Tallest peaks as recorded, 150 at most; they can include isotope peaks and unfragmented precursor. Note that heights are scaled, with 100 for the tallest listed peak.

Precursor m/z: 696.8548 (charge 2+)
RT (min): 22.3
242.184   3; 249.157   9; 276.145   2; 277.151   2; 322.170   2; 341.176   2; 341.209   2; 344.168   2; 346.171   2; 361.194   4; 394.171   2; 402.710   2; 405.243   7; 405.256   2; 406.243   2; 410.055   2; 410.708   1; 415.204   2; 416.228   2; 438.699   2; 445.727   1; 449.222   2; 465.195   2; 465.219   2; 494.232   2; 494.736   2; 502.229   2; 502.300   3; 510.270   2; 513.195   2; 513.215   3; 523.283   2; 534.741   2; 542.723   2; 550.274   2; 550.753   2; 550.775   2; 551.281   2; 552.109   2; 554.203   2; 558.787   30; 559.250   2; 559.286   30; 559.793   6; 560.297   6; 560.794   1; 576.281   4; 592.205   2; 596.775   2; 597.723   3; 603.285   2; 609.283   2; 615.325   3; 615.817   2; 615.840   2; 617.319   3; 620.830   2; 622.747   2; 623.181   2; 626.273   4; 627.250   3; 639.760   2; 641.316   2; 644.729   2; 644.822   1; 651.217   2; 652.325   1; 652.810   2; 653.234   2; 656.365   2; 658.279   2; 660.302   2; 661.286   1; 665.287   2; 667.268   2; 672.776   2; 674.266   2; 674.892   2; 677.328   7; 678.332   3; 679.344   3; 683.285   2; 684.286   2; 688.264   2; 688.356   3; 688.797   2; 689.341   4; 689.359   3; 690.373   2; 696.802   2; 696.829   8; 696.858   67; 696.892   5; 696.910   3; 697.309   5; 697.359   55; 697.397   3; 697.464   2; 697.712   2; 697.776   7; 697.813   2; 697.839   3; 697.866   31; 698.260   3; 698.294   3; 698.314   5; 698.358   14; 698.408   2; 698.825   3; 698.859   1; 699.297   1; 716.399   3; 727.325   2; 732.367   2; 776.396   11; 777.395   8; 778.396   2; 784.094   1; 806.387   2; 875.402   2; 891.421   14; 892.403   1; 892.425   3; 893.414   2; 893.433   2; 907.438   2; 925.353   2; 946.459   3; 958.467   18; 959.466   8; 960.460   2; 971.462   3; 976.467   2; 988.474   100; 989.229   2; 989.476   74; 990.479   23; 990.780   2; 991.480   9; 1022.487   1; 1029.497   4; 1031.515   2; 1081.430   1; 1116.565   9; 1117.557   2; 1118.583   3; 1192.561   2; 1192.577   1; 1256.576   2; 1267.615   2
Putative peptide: YLKPDVTQSWR
Probability correct: 90%
Calculated mass: 1391.7197 Da
Explained intensity: 55%
Backbone bonds with an ion: 8 of 10
Observed mass: 1391.695 Da
Residues the ladder does not order: Q8-S9, W10-R11
Assignments: 242.184 [int LK], 249.157 [a2], 277.151 [b2], 341.176 [int KPD], 344.168 [y2-NH3], 361.194 [y2], 405.243 [b3], 406.243 [b3 isotope], 502.300 [b4], 550.274 [y9-NH3++], 550.775 [y9-NH3++ isotope], 551.281 [y9-NH3++ 2nd isotope], 558.787 [y9++], 559.250 [y4-NH3], 559.286 [y9++ isotope], 559.793 [y9++ 2nd isotope], 560.297 [y9++ 3rd isotope], 576.281 [y4], 615.325 [y10++], 617.319 [b5], 660.302 [y5-NH3], 677.328 [y5], 678.332 [y5 isotope], 696.858 [p++], 776.396 [y6], 777.395 [y6 isotope], 778.396 [y6 2nd isotope], 891.421 [y7], 892.425 [y7 isotope], 893.433 [y7 2nd isotope], 988.474 [y8], 989.476 [y8 isotope], 990.479 [y8 2nd isotope], 991.480 [y8 3rd isotope], 1116.565 [y9]

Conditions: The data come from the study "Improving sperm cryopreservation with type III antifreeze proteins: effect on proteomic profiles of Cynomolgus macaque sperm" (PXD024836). Recorded for this sample: organism: Macaca fascicularis; material: sperm. Proteins were subjected to digestion with trypsin. MS used: timsTOF Pro.